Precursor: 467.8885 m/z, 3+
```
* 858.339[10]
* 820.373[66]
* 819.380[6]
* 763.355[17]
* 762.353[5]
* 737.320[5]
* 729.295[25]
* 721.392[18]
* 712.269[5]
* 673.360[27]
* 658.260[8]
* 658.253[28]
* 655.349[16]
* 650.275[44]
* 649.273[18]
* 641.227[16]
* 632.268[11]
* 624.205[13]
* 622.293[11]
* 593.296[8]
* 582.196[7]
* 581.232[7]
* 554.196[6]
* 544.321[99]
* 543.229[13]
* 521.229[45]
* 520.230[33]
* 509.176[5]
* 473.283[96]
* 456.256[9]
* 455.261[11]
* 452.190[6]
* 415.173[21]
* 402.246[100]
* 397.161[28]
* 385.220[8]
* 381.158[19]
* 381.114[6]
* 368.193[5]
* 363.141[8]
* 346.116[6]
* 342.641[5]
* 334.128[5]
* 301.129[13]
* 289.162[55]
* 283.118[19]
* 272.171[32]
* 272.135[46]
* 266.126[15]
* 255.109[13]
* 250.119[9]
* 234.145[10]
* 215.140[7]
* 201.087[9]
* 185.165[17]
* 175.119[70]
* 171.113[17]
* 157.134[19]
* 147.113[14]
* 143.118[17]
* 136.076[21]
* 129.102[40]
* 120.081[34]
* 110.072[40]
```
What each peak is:
m/z 175.119: y1
m/z 289.162: y2
m/z 402.246: y3
m/z 473.283: y4
m/z 544.321: y5
m/z 673.360: y6
m/z 415.173: b3
m/z 543.229: b4
m/z 658.260: b5
m/z 729.295: b6
m/z 858.339: b7
m/z 272.135: y2-NH3
m/z 385.220: y3-NH3
m/z 456.256: y4-NH3
m/z 655.349: y6-H2O
m/z 397.161: b3-H2O
m/z 641.227: b5-NH3
m/z 712.269: b6-NH3
m/z 250.119: a2
m/z 201.087: AE internal
m/z 266.126: HQ internal
m/z 301.129: YH internal
m/z 452.190: HQDA internal
m/z 110.072: H immonium
m/z 136.076: Y immonium
Match: NYHQDAEAAINR (99%)
PTMs: none | Calculated mass: 1400.6433 Da | Precursor mass error: +0.3 ppm | Matched intensity: 54% | Bond coverage: 9 of 11 | Source protein: Ferritin heavy chain (Fth1, P09528) | Stretches of unproven order: N1-H3

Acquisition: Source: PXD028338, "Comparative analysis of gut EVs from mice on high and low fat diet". The specimen is from Mus musculus. The sample: material: small intestine-derived extracellular vesicles; treatment: high-fat diet; extract: ultracentrifugation and sucrose cushion EV pellet. Digestion protease: trypsin. Source instrument: Q Exactive HF.